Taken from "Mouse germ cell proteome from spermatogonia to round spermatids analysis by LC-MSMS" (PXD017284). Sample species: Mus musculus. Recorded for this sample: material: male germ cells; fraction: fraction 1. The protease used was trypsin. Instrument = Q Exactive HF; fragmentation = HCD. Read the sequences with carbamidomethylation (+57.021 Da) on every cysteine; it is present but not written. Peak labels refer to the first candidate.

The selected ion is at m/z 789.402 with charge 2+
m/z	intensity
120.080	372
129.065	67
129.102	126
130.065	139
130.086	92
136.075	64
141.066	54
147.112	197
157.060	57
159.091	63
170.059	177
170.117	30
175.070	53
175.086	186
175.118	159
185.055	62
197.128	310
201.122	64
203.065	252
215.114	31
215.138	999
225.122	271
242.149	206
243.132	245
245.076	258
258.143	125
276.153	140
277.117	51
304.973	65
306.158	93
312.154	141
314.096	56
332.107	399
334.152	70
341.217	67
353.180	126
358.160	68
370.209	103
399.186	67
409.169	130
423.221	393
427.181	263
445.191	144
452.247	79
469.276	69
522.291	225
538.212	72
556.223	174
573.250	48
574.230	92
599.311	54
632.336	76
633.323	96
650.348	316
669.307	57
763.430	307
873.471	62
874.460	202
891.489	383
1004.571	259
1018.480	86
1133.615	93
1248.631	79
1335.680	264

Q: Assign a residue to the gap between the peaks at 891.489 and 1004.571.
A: Taking the difference yields 113.082, in agreement with leucine or isoleucine (L/I), residue mass 113.084.

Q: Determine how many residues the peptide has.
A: 13 residues in total.

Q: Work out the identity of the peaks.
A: 215.138 -> a2; 332.107 -> int(SDE); 423.221 -> y3; 891.489 -> y7; 120.080 -> imm. F; 650.348 -> y5; 763.430 -> y6; 225.122 -> b2-H2O; 1335.680 -> y11; 427.181 -> b4-H2O; 1004.571 -> y8; 245.076 -> int(DE); 203.065 -> int(SD); 243.132 -> b2; 522.291 -> y4; 242.149 -> int(IQ); 874.460 -> y7-NH3; 147.112 -> y1; 556.223 -> b5-H2O; 445.191 -> b4; 312.154 -> b3-H2O; 276.153 -> y2; 129.102 -> y1-H2O; 258.143 -> y2-H2O; 370.209 -> int(QIQ); 633.323 -> y5-NH3; 1133.615 -> y9; 130.086 -> y1-NH3; 574.230 -> b5; 1248.631 -> y10; 632.336 -> y5-H2O; 469.276 -> int(QIQV); 358.160 -> int(DEI); 341.217 -> int(IQV); 201.122 -> int(LS); 873.471 -> y7-H2O; 185.055 -> int(SD-H2O); 669.307 -> b6-H2O; 314.096 -> int(SDE-H2O); 175.070 -> int(SD-CO); 277.117 -> int(FE)

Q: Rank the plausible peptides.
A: {"ELSDEIQIQVFEK": "99%"}

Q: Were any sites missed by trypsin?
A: No site was missed.